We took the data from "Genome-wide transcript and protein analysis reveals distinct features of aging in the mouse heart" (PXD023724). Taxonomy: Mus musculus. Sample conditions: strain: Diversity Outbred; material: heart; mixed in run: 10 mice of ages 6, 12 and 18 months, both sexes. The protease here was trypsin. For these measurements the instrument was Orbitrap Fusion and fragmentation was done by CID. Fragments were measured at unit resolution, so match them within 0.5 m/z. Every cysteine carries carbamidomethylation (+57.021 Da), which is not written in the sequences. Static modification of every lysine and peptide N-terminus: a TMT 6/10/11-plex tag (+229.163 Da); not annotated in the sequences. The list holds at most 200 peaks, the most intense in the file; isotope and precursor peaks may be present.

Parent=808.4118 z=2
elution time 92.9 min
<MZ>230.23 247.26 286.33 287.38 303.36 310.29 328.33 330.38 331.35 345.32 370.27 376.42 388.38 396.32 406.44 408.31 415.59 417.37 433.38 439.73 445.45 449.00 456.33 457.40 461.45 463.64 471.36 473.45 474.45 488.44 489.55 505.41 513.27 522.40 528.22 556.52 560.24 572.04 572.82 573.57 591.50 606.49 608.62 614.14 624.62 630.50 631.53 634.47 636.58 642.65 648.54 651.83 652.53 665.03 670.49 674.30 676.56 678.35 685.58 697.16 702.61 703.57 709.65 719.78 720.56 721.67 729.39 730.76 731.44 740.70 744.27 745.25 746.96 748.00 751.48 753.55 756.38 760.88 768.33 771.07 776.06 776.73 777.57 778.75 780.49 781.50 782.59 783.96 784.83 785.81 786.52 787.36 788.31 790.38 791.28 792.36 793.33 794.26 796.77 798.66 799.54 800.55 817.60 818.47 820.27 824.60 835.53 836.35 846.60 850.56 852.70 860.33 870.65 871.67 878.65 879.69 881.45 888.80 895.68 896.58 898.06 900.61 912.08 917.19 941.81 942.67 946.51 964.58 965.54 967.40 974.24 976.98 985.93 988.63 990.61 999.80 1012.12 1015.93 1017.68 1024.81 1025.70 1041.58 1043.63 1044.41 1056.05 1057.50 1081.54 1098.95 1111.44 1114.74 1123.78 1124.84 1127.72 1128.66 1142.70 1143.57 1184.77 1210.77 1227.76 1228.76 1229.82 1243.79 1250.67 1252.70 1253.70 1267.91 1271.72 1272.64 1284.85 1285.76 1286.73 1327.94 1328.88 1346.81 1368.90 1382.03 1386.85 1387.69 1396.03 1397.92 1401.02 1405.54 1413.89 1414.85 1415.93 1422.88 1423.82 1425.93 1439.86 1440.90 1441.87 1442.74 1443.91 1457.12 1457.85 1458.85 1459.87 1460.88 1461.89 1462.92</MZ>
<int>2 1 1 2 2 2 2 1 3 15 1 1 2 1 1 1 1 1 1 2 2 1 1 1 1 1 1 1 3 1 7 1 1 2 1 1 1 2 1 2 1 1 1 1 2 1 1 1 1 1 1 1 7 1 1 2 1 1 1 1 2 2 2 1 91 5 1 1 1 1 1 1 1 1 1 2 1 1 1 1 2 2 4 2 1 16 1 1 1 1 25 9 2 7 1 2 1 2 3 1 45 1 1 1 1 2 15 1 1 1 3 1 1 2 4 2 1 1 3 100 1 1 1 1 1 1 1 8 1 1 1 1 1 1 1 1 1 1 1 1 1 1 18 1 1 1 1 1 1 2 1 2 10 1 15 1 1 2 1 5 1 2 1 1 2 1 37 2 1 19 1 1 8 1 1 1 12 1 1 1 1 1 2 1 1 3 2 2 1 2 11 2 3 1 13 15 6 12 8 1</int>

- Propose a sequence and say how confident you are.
  TGTYEDFVEGLR - 99%

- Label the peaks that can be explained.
  896.58 is b6; 720.56 is y6; 799.54 is prec-H2O 2+; 1271.72 is b9; 1285.76 is y11; 1043.63 is b7; 781.50 is b5; 345.32 is y3; 835.53 is y7; 1142.70 is b8; 1441.87 is b11; 1127.72 is y9; 964.58 is y8; 1328.88 is b10; 652.53 is b4; 489.55 is b3; 1228.76 is y10; 721.67 is y6 M+1; 878.65 is b6-H2O; 331.35 is b1; 474.45 is y4; 753.55 is a5; 388.38 is b2; 1413.89 is a11; 328.33 is y3-NH3; 1243.79 is a9; 1253.70 is b9-H2O; 1272.64 is b9 M+1; 624.62 is a4; 573.57 is y5; 879.69 is b6-H2O M+1; 1442.74 is b11 M+1; 1143.57 is b8 M+1; 836.35 is y7 M+1; 782.59 is b5 M+1; 1286.73 is y11 M+1; 1128.66 is y9 M+1; 965.54 is y8 M+1; 1229.82 is y10 M+1

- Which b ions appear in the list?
  b1, b2, b3, b4, b5, b6, b7, b8, b9, b10 and b11.